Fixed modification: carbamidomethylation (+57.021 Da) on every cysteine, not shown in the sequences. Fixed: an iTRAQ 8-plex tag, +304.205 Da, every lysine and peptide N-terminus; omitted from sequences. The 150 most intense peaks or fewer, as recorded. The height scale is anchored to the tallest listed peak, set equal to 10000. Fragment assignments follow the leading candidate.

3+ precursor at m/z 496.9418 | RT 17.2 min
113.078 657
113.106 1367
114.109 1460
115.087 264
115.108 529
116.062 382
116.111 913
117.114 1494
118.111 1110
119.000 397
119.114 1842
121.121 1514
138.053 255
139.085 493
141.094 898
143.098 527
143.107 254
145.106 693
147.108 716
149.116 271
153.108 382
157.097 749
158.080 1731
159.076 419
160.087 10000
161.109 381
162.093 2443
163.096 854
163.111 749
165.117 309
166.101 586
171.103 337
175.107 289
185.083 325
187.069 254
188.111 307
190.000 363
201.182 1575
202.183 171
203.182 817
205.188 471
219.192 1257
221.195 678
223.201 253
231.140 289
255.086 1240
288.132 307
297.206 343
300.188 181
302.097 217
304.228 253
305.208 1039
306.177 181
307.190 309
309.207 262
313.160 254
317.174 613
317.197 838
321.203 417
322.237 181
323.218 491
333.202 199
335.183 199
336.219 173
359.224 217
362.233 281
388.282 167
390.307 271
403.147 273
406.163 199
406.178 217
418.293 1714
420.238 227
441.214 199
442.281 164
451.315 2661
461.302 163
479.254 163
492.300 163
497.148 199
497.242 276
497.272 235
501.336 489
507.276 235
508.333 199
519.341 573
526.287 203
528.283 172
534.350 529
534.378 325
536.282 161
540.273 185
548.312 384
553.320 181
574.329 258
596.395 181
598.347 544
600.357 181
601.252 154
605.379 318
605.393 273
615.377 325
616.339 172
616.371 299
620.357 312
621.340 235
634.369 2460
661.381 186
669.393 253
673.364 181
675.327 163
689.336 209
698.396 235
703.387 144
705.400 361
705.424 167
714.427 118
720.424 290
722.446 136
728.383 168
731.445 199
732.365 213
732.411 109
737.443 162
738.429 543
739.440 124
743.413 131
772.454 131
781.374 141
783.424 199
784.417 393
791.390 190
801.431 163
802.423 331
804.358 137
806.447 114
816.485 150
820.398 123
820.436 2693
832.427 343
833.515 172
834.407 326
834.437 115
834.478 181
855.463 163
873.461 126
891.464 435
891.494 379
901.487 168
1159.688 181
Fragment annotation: reporter = 113.106 | reporter = 114.109 | reporter = 115.108 | reporter = 116.111 | reporter = 117.114 | reporter = 118.111 | reporter = 119.114 | reporter = 121.121 | DAD internal = 302.097 | cleaved tag = 305.208 | a1 = 390.307 | b1 = 418.293 | y1 = 451.315 | b2-H2O = 501.336 | b2 = 519.341 | y2-CH4SO = 534.350 | y2 = 598.347 | b3-H2O = 616.371 | b3 = 634.369 | y3 = 669.393 | b4 = 705.400 | y4 = 784.417 | b5-H2O = 802.423 | b5 = 820.436 | y5 = 855.463 | b6-H2O = 873.461 | b6 = 891.464
Interpretation: LTDADAM[Oxidation]K (confidence 99%)
Modifications: oxidation on M7; Formula: C49[13C]14H109N15[15N]2O21S; Precursor error: -5.3 ppm; Cleavages seen: 7 of 7; From protein: ATP synthase F(1) complex subunit alpha, mitochondrial (Atp5f1a, Q03265); Measured neutral mass: 1487.804 Da; Order not shown by the fragments: none

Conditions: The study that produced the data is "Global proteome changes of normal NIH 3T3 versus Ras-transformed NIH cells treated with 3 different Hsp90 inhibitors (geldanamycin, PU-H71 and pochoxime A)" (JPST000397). This sample is of Mus musculus origin. Recorded for this sample: material: cultured fibroblast cells; time: 24 h treatment; medium: DMEM with 10% fetal bovine serum; mixed in run: normal NIH-3T3 and Ras-transformed NIH-3T3 cells treated with vehicle (DMSO), geldanamycin, PU-H71 or pochoxime A. The protease used was trypsin. Instrument = TripleTOF 5600.